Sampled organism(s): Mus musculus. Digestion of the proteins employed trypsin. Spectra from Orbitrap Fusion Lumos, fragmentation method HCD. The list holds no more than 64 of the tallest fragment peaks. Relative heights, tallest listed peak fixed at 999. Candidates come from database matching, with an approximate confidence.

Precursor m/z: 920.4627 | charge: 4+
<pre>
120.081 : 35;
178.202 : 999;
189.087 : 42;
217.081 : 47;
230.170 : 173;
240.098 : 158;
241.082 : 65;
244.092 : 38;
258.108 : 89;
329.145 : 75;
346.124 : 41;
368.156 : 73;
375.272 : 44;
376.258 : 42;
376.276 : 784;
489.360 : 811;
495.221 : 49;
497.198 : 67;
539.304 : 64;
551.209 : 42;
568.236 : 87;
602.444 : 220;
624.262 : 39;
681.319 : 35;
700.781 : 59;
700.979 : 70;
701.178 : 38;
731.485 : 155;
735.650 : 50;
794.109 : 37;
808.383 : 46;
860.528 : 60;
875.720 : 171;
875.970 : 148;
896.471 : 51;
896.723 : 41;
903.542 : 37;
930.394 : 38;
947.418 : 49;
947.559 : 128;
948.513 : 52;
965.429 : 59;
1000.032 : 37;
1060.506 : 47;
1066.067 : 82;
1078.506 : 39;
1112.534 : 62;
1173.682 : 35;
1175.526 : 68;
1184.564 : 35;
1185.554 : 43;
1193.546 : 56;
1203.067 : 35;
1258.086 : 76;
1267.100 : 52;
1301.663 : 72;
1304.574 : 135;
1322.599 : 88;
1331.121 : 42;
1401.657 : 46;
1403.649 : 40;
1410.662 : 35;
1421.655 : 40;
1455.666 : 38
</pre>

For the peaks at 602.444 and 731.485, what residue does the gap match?
A residue mass of 129.043, that of glutamate (E), matches the observed gap of 129.041.

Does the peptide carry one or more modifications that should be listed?
Yes. Reportable: a TMT 6/10/11-plex tag on K29.

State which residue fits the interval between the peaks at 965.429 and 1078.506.
The interval measures 113.077 and matches leucine or isoleucine (L/I), residue mass 113.084.

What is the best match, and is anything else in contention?
EQQEAIEHIDEVQNEIDRLNEQASEEILK[+229.1629]
Certainty: 99%

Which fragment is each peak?
376.276 -> y1 +K[+229.1629]; 489.360 -> y2 +L; 602.444 -> y3 +I; 731.485 -> y4 +E; 860.528 -> y5 +E; 947.559 -> y6 +S; 258.108 -> b2 +EQ; 965.429 -> b8; 1078.506 -> b9 +I; 1193.546 -> b10 +D; 1421.655 -> b12 +EV; 1267.100 -> b21++; 1331.121 -> b22++ +Q; 1000.032 -> y15-NH3++; 240.098 -> b2-H2O; 241.082 -> b2-NH3; 368.156 -> b3-H2O; 497.198 -> b4-H2O; 568.236 -> b5-H2O; 681.319 -> b6-H2O; 947.418 -> b8-H2O; 1060.506 -> b9-H2O; 1175.526 -> b10-H2O; 1304.574 -> b11-H2O; 1403.649 -> b12-H2O; 1258.086 -> b21-H2O++; 189.087 -> SE-CO internal; 217.081 -> SE internal; 244.092 -> NE internal; 329.145 -> QEA internal; 346.124 -> SEE internal; 495.221 -> EHID internal; 230.170 -> intact tag

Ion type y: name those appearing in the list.
y1, y2, y3, y4, y5 and y6.

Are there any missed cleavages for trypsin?
The missed-cleavage count is 1, with no cut after R18.

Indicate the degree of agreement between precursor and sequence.
The theoretical value, m/z 920.4629, yields a relative error of -0.2 ppm.